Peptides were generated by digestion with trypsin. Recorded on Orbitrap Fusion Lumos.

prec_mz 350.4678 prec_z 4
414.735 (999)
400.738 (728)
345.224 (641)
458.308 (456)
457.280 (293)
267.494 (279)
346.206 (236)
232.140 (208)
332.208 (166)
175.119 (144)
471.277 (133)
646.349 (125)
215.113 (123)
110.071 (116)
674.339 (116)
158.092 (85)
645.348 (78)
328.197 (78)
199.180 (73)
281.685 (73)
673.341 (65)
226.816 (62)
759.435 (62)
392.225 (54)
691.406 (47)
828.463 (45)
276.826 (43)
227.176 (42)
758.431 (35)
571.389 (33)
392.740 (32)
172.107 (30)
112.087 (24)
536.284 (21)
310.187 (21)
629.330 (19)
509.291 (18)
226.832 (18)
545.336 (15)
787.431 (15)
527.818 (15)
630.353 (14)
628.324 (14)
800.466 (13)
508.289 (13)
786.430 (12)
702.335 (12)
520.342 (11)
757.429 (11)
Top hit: [TMTpro]-TREHILLGR [firm]
Elemental formula: C55[13C]7H108N18[15N]2O16
Backbone bonds with an ion: 7 of 8
Specificity: one end was not made by the enzyme
Order not shown by the fragments: T1-R2
Identified fragments:
175.119 → y1
232.140 → y2
345.224 → y3
458.308 → y4
571.389 → y5
281.685 → b2²⁺
691.406 → b3
346.206 → b3²⁺
828.463 → b4
414.735 → b4²⁺
276.826 → b4³⁺
471.277 → b5²⁺
527.818 → b6²⁺
158.092 → y1-NH3
215.113 → y2-NH3
328.197 → y3-NH3
545.336 → b2-NH3
800.466 → a4
199.180 → int(IL-CO)
227.176 → int(IL)
110.071 → imm(H)
112.087 → imm(R-NH3)